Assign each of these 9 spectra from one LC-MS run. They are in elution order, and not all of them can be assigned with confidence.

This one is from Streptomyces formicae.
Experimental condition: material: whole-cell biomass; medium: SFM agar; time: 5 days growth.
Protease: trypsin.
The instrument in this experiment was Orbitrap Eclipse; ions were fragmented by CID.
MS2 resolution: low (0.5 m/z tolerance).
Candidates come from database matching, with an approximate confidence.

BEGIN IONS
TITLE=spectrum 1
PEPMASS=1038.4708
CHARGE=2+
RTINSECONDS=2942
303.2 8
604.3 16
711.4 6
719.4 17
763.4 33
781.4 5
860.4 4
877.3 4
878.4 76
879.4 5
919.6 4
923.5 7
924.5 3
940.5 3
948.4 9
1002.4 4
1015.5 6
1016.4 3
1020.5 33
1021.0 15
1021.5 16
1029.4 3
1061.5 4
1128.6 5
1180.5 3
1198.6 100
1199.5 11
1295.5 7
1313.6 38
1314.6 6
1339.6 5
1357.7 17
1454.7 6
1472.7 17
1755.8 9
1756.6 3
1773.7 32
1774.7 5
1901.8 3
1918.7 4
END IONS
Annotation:
y10 1198.6
b6 878.4
y11 1313.6
b5 763.4
b14 1773.7
b11 1357.7
b12 1472.7
y5 719.4
y4 604.3
y10 iso1 1199.5
b14-H2O 1755.8
y8 948.4
y2 303.2
y11-H2O 1295.5
y11 iso1 1314.6
b12-H2O 1454.7
b7 1015.5
b8 1128.6
b6 iso1 879.4
b11-H2O 1339.6
b14 iso1 1774.7
b6-H2O 860.4
y9 1061.5
y10-H2O 1180.5
b15 1901.8
b14-H2O iso1 1756.6
prec-H2O 2+ 1029.4
b7 iso1 1016.4
Proposed sequence: [+304.2071]-ATNGDN[+0.9840]HLGGDDWDQR (confidence 99%)
Theoretical neutral mass: 2074.9265 Da | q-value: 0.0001 | Order not fixed by the main ion series: A1-D5, G9-D11, W13-D14

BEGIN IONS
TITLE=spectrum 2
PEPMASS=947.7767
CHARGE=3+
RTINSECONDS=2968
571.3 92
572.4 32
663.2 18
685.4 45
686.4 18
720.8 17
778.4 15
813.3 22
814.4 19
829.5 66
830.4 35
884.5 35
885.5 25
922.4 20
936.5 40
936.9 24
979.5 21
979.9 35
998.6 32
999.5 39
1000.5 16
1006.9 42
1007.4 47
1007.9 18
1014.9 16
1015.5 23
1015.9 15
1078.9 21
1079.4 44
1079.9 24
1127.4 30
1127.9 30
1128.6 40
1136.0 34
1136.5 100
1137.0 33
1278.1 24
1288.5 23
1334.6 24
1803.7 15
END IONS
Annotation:
b18 2+ 1136.5
y5 571.3
b5 829.5
y6 685.4
b17 2+ 1079.4
y18 2+ 1006.9
y10 1128.6
y9 999.5
b15 2+ 979.9
y8 884.5
b5 iso1 830.4
y5 iso1 572.4
y8 iso1 885.5
b22 2+ 1334.6
y11 1288.5
y7 813.3
b14 2+ 922.4
b10 2+ 663.2
y6 iso1 686.4
b11 2+ 720.8
b16 2+ 1014.9
y9 iso1 1000.5
Proposed sequence: [+304.2071]-VSHSNPLGNDNNC[+57.0215]EN[+0.9840]AQNPGELR (confidence 45%); alternatively [+304.2071]-VSHSNPLGNDN[+0.9840]NC[+57.0215]ENAQNPGELR (confidence 35%); alternatively [+304.2071]-VSHSNPLGN[+0.9840]DNNC[+57.0215]ENAQNPGELR (confidence 5%); alternatively [+304.2071]-VSHSNPLGNDNN[+0.9840]C[+57.0215]ENAQNPGELR (confidence 5%)

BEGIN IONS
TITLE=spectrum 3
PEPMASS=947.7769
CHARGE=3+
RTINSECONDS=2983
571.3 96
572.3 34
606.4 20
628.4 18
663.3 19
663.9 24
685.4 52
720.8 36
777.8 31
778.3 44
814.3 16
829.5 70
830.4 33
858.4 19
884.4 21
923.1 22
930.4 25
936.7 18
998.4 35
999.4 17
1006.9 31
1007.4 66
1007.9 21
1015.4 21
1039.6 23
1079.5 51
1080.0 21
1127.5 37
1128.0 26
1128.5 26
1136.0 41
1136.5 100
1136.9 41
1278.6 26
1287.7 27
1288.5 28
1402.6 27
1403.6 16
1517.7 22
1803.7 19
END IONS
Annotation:
b18 2+ 1136.5
y5 571.3
b5 829.5
y6 685.4
b17 2+ 1079.5
b12 2+ 778.3
y10 1127.5
b11 2+ 720.8
y9 998.4
y5 iso1 572.3
b5 iso1 830.4
y18 2+ 1006.9
y11 1287.7
b10 2+ 663.9
b7 1039.6
b16 2+ 1015.4
y8 884.4
b9 2+ 606.4
b3 628.4
y9 iso1 999.4
Proposed sequence: [+304.2071]-VSHSNPLGN[+0.9840]DNNC[+57.0215]ENAQNPGELR (confidence 55%); alternatively [+304.2071]-VSHSNPLGNDN[+0.9840]NC[+57.0215]ENAQNPGELR (confidence 10%); alternatively [+304.2071]-VSHSNPLGNDNN[+0.9840]C[+57.0215]ENAQNPGELR (confidence 10%); alternatively [+304.2071]-VSHSNPLGNDNNC[+57.0215]EN[+0.9840]AQNPGELR (confidence 10%)

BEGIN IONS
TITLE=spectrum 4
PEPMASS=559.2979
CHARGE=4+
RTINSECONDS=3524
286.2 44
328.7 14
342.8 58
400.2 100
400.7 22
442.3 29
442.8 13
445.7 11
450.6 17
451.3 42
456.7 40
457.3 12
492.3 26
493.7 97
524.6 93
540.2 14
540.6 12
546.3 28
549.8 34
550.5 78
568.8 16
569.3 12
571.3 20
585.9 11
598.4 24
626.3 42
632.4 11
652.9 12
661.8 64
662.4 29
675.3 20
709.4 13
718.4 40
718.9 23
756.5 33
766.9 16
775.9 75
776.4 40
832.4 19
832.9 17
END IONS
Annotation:
b4 2+ 400.2
b10 3+ 493.7
y11 2+ 775.9
y9 2+ 661.8
b3 2+ 342.8
b2 2+ 286.2
y8 2+ 626.3
y1 451.3
b5 2+ 456.7
y10 2+ 718.4
b7 2+ 549.8
y4 756.5
b1 442.3
b6 2+ 492.3
y2 598.4
b2 571.3
b9 2+ 675.3
y12 2+ 832.4
y11-H2O 2+ 766.9
y7 2+ 568.8
y10-H2O 2+ 709.4
Proposed sequence: [+304.2071]-HELDLAN[+0.9840]NHEGTFK[+304.2071] (confidence 80%); alternatively [+304.2071]-HELDLANN[+0.9840]HEGTFK[+304.2071] (confidence 20%)

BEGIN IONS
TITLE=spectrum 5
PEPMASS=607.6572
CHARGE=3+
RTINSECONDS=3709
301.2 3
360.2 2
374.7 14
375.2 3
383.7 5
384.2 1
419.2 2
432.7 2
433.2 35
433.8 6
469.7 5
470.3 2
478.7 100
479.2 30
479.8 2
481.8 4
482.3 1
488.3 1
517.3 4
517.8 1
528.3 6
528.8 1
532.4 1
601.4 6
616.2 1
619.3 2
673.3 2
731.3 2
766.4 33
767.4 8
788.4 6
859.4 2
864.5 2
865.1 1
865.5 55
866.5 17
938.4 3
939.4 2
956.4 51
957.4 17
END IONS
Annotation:
y9 2+ 478.7
b5 865.5
y9 956.4
b5 2+ 433.2
b4 766.4
y9 iso1 957.4
b5 iso1 866.5
b4-H2O 2+ 374.7
b4 iso1 767.4
y7 788.4
b3-H2O 601.4
y10 2+ 528.3
y9-H2O 2+ 469.7
b7 2+ 517.3
b1 419.2
b3 619.3
y3 360.2
y8 859.4
b2 532.4
Proposed sequence: [+304.2071]-NISFVPAN[+0.9840]GQQGQR (confidence 98%)
Theoretical neutral mass: 1819.9502 Da | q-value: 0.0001 | Order not fixed by the main ion series: N8-Q11, G12-R14

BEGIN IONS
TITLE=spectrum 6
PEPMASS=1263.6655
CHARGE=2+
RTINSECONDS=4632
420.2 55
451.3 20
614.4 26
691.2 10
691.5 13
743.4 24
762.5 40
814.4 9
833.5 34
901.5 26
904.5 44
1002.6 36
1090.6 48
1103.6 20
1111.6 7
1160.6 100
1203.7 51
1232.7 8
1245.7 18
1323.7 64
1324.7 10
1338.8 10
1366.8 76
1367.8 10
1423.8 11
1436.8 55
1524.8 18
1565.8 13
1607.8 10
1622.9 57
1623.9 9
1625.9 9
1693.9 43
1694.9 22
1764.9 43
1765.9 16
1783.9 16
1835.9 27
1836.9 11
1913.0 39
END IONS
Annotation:
y8 1160.6
b11 1366.8
y9 1323.7
y12 1622.9
y10 1436.8
b1 420.2
b10 1203.7
b9 1090.6
b7 904.5
y13 1693.9
y14 1764.9
b5 762.5
b17 1913.0
y6 1002.6
b6 833.5
y15 1835.9
y2 614.4
y5 901.5
y3 743.4
y7 1103.6
y1 451.3
b13 1524.8
b16 1783.9
y11 1565.8
b4 691.5
b12 1423.8
y15 iso1 1836.9
b14-H2O 1607.8
y9 iso1 1324.7
a11 1338.8
b11 iso1 1367.8
b14 1625.9
y4 814.4
y12 iso1 1623.9
Proposed sequence: [+304.2071]-N[+0.9840]GTLAAAGELYGTTSAEYK[+304.2071] (confidence 99%)
Theoretical neutral mass: 2525.3146 Da | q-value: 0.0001 | Order not fixed by the main ion series: G2-L4

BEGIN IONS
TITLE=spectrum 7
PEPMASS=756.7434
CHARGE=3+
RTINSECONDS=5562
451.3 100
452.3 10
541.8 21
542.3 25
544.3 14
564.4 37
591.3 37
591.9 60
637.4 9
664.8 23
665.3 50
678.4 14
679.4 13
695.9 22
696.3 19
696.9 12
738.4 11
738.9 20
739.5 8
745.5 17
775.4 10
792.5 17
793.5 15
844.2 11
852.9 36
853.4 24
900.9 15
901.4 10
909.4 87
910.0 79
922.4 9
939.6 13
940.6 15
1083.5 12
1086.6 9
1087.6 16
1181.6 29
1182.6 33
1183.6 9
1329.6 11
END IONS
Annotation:
y1 451.3
b13 2+ 909.4
b8 2+ 591.9
b9 2+ 665.3
y2 564.4
b12 2+ 852.9
b8 1182.6
b7 2+ 542.3
b10 2+ 738.9
y4 792.5
y3 678.4
y5 939.6
b7 1083.5
b9 1329.6
y4-NH3 775.4
y1 iso1 452.3
b8 iso1 1183.6
y6 1086.6
y5-NH3 922.4
Proposed sequence: [+304.2071]-VSSDQN[+0.9840]FVFFNNLK[+304.2071] (confidence 70%); alternatively [+304.2071]-VSSDQ[+0.9840]NFVFFNNLK[+304.2071] (confidence 15%)

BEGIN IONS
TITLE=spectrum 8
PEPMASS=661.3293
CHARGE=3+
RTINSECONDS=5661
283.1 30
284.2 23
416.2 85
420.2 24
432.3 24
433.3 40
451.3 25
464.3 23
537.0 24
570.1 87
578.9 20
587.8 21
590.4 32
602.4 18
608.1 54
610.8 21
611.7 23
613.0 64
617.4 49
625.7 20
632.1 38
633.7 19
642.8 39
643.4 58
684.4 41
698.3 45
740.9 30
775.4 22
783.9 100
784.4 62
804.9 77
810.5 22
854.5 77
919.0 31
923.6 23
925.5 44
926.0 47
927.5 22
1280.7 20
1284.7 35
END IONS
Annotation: -
Proposed sequence: no peptide assigned

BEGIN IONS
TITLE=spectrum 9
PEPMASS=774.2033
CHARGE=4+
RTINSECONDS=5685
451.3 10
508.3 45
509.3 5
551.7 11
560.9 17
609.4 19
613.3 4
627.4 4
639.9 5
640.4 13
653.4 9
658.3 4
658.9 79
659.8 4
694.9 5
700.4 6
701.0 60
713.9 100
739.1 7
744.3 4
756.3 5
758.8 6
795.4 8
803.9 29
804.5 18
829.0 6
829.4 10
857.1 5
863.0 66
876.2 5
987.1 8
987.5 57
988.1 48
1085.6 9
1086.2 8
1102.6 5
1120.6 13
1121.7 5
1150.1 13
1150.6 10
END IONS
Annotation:
b14 2+ 987.5
y2 508.3
b10 2+ 803.9
y3 609.4
y7 2+ 560.9
b17 2+ 1150.1
y7 1120.6
y1 451.3
b16 2+ 1085.6
y4 795.4
y7-H2O 1102.6
b8 2+ 694.9
y7 iso1 1121.7
y2 iso1 509.3
y11 2+ 744.3
Proposed sequence: [+304.2071]-N[+0.9840]GK[+304.2071]PVLGLFAPGNVPVEWTGK[+304.2071] (confidence 80%)